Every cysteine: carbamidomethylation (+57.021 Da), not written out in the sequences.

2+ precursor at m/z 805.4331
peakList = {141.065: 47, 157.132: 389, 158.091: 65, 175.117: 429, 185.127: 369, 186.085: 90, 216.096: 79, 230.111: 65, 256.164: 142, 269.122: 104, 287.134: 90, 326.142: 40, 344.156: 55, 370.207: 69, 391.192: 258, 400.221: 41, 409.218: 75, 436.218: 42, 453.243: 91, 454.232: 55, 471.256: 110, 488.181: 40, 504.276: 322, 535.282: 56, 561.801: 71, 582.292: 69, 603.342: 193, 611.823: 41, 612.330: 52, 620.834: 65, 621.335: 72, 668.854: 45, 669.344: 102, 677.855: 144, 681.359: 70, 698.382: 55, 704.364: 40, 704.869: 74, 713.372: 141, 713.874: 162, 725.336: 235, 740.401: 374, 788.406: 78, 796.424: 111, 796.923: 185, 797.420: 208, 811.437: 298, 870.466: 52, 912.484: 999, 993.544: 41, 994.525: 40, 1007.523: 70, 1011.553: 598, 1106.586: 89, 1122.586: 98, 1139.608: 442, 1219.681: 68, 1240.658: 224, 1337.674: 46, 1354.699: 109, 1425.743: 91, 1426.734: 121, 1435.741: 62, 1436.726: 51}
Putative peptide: ALANTQVTAHVITDR
Probability correct: 99%
Modifications: none; Elemental formula: C68H116N22O23; Backbone bonds with an ion: 12 of 14; Protein: Methanogen extracellular protein (TIGR04279 family) (MMP0369, Q6M0A2)
Marked peaks: 175.12 -> y1 | 391.19 -> y3 | 504.28 -> y4 | 603.34 -> y5 | 740.40 -> y6 | 811.44 -> y7 | 912.48 -> y8 | 1011.55 -> y9 | 1139.61 -> y10 | 1240.66 -> y11 | 620.83 -> y11^2 | 1354.70 -> y12 | 677.86 -> y12^2 | 1425.74 -> y13 | 713.37 -> y13^2 | 185.13 -> b2 | 256.16 -> b3 | 370.21 -> b4 | 471.26 -> b5 | 698.38 -> b7 | 870.47 -> b9 | 1007.52 -> b10 | 1106.59 -> b11 | 1219.68 -> b12 | 1435.74 -> b14 | 158.09 -> y1-NH3 | 993.54 -> y9-H2O | 994.53 -> y9-NH3 | 1122.59 -> y10-NH3 | 561.80 -> y10-NH3^2 | 611.82 -> y11-H2O^2 | 1337.67 -> y12-NH3 | 668.85 -> y12-H2O^2 | 669.34 -> y12-NH3^2 | 704.36 -> y13-H2O^2 | 453.24 -> b5-H2O | 454.23 -> b5-NH3 | 582.29 -> b6-NH3 | 681.36 -> b7-NH3 | 157.13 -> a2 | 796.42 -> parent-H2O^2 | 796.92 -> parent-NH3^2 | 186.09 -> internal AN | 216.10 -> internal NT | 230.11 -> internal TQ | 269.12 -> internal ANT-H2O | 287.13 -> internal ANT | 326.14 -> internal NTQ-H2O | 344.16 -> internal NTQ | 409.22 -> internal VTAH | 612.33 -> y11-H2O^2 isotope | 621.34 -> y11^2 isotope | 713.87 -> y13^2 isotope | 797.42 -> parent-NH3^2 isotope | 1426.73 -> y13 isotope

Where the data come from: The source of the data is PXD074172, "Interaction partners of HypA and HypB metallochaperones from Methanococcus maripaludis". Sample organism: Methanococcus maripaludis. Sample conditions: material: Strep-Tactin affinity-purified protein complexes. Protease: trypsin. Spectra were acquired on Orbitrap Fusion Lumos.